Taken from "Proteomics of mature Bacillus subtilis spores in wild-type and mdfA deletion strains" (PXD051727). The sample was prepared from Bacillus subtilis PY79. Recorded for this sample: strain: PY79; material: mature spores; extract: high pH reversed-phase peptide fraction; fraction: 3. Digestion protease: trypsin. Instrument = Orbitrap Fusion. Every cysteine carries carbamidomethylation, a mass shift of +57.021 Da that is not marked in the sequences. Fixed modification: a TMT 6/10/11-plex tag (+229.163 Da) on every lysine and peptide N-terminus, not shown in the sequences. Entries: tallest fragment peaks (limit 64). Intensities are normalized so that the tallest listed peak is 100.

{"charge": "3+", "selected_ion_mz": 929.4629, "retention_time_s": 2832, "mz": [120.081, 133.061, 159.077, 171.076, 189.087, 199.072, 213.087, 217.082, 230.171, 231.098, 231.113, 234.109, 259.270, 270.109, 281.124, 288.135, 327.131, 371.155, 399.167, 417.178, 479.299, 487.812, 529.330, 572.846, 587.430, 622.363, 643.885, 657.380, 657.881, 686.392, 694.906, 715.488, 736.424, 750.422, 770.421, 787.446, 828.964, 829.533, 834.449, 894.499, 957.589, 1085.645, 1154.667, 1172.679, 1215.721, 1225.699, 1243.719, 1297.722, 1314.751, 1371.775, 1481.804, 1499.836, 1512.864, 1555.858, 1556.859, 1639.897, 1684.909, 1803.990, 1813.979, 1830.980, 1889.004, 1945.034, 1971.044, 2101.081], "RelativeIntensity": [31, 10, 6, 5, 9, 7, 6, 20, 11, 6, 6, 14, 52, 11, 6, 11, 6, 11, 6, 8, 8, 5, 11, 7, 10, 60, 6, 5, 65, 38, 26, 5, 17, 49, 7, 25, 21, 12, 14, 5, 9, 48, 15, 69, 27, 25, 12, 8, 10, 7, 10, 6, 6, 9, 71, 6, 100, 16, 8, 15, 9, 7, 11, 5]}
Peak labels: 120.081 Imm-F; 133.061 y1; 159.077 internal SA; 213.087 internal TE-18; 217.082 y2-17; 230.171 tag ion; 231.098 internal TE; 234.109 y2; 479.299 b4^2; 587.430 b1; 622.363 b7^2; 657.881 b8^2; 686.392 b9^2; 715.488 b2; 750.422 b10^2; 770.421 b11-17^2; 829.533 b3; 834.449 b12-17^2; 957.589 b4; 1085.645 b5; 1154.667 b6-18; 1172.679 b6; 1215.721 a7; 1225.699 b7-18; 1243.719 b7; 1297.722 b8-17; 1314.751 b8; 1371.775 b9; 1499.836 b10; 1556.859 b11; 1684.909 b12; 1813.979 b13-18; 1889.004 b14; 2101.081 b16-18
Suggested sequence: KQNQQSAAGQGQFGTEFASETN
Estimated probability: 99%
Mass error: -0.2 ppm | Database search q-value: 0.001 | From protein: Small, acid-soluble spore protein gamma-type (sspE, P07784) | Protein's organism: Bacillus subtilis | Measured neutral mass: 2785.367 Da | Peptide ends: one end was not made by the enzyme